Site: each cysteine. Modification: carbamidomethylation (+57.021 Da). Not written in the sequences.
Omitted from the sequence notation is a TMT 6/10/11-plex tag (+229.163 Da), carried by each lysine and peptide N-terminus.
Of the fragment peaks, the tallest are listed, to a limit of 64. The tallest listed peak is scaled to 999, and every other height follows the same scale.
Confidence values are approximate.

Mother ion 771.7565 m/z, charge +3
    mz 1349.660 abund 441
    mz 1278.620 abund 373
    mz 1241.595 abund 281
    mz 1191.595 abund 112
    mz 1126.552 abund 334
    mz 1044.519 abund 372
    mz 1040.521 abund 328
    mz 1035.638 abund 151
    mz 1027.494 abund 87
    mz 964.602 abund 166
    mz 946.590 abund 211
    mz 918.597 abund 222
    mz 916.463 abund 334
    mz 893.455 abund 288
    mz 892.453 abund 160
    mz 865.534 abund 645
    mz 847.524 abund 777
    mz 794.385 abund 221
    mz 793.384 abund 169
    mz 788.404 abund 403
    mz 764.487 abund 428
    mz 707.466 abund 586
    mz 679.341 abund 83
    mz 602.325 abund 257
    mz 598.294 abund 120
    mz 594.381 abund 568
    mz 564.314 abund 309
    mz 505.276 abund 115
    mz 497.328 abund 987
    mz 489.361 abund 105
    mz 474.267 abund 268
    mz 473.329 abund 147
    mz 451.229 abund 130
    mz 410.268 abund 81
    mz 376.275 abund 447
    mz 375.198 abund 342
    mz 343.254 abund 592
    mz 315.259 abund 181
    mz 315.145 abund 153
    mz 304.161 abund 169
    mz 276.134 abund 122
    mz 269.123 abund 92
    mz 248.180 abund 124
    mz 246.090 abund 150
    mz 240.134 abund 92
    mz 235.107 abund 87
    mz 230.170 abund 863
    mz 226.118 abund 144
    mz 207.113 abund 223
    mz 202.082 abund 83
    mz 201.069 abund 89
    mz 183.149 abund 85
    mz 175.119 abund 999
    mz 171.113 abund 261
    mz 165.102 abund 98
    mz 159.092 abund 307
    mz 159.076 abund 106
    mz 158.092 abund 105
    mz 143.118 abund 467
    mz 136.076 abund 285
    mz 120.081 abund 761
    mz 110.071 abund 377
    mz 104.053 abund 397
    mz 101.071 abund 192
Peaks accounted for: y(1) 175.119, y(2) 304.161, y(3) 375.198, y(4) 474.267, y(5) 602.325, y(6) 788.404, y(7) 916.463, y(8) 1044.519, y(9) 1191.595, y(10) 1278.620, y(11) 1349.660, b(1) 343.254, b(3) 497.328, b(4) 594.381, b(5) 707.466, b(6) 764.487, b(7) 865.534, b(8) 964.602, b(9) 1035.638, y(1)-NH3 158.092, y(8)-NH3 1027.494, b(7)-H2O 847.524, b(8)-H2O 946.590, a(1) 315.259, int(LG-CO) 143.118, int(GT) 159.076, int(LG) 171.113, int(SF-CO) 207.113, int(SF) 235.107, int(FQ) 276.134, int(QW) 315.145, imm. Q 101.071, imm. F 120.081, imm. W 159.092, whole tag 230.170
Best match: LPGPLGTVASFQQWQVAER (high)
Chemical formula: C103[13C]4H166N27[15N]O29 | Monoisotopic mass: 2312.2480 Da | Precursor error: -0.1 ppm | Explained intensity: 70% | Bond coverage: 17 of 18 | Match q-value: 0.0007 | Source protein: Protein mono-ADP-ribosyltransferase PARP10 (PARP10, Q53GL7) | Position in protein: 210-228 | Taxon: Homo sapiens

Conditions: The biological material was derived from Homo sapiens. Experimental condition: material: esophageal biopsy; multiplexed: Barrett's esophagus, paired adjacent normal and non-Barrett's control biopsies. The sample was digested using trypsin. These spectra were measured on Q Exactive HF-X. Multiply charged fragments may be listed at their singly charged m/z, since the data were charge-deconvoluted.